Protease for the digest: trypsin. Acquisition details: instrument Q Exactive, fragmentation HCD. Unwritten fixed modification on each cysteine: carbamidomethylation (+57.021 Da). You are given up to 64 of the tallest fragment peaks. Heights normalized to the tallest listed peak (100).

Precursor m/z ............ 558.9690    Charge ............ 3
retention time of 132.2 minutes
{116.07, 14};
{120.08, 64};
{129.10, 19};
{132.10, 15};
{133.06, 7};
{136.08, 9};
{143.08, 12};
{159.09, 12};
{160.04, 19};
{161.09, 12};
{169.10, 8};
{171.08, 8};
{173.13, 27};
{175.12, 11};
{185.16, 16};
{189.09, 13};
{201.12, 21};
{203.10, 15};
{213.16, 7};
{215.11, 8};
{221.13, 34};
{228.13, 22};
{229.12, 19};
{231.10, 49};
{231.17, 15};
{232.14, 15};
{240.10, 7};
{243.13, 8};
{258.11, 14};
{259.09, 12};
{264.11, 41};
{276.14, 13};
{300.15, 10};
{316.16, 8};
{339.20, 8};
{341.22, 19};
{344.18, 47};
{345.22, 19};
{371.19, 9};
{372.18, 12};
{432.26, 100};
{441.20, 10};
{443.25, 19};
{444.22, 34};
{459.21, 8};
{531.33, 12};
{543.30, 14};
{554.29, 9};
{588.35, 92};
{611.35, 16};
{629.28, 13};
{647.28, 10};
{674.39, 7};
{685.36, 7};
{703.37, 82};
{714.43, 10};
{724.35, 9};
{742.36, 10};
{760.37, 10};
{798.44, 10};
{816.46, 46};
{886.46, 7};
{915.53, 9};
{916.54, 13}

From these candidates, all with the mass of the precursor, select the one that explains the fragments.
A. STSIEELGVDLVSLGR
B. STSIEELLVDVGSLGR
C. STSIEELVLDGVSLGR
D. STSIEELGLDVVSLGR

Candidate C.

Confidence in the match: high, 99%
Interpreted peaks: 175.12 [y1] | 232.14 [y2] | 345.22 [y3] | 432.26 [y4] | 531.33 [y5] | 588.35 [y6] | 703.37 [y7] | 816.46 [y8] | 915.53 [y9] | 189.09 [b2] | 647.28 [b6] | 760.37 [b7] | 215.11 [y2-NH3] | 685.36 [y7-H2O] | 798.44 [y8-H2O] | 171.08 [b2-H2O] | 258.11 [b3-H2O] | 371.19 [b4-H2O] | 629.28 [b6-H2O] | 742.36 [b7-H2O] | 161.09 [a2] | 173.13 [internal SI-CO] | 185.16 [internal LV-CO] | 201.12 [internal SI] | 213.16 [internal LV] | 229.12 [internal LD] | 231.10 [internal EE-CO] | 243.13 [internal IE] | 259.09 [internal EE] | 372.18 [internal IEE] | 459.21 [internal SIEE]